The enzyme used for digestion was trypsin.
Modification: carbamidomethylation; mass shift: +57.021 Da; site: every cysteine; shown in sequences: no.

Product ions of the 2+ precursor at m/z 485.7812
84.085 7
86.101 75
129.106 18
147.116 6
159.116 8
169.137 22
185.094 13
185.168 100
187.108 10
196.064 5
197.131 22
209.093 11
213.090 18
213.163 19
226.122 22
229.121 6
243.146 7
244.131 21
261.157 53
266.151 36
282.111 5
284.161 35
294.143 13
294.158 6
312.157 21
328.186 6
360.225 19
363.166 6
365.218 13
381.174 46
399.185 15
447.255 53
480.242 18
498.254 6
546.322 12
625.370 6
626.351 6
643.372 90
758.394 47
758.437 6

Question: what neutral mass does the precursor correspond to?
The m/z less the proton mass (1.00728), all multiplied by 2, is 969.548 Da.

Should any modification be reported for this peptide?
Modifications to report: none.

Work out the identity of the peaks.
ion	m/z
a2	185.168
y6	643.372
y4	447.255
y2	261.157
y7	758.394
internal-PVS-H2O	266.151
internal-PVS	284.161
y2-NH3	244.131
internal-DPV	312.157
y3	360.225
b2	213.163
internal-DPVS	399.185
y5	546.322
internal-VS	187.108
y2-H2O	243.146
b3	328.186
y6-NH3	626.351
y1	147.116
y6-H2O	625.370

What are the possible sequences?
VIDPVSVNK
ID confidence: 99%

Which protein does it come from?
Peptide methionine sulfoxide reductase MsrA/MsrB (msrAB, Q9ZMK8, Helicobacter pylori), residues 108 to 116.

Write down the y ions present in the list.
y1, y2, y3, y4, y5, y6 and y7.

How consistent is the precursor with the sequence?
The expected m/z is 485.7820, making the error -1.7 ppm.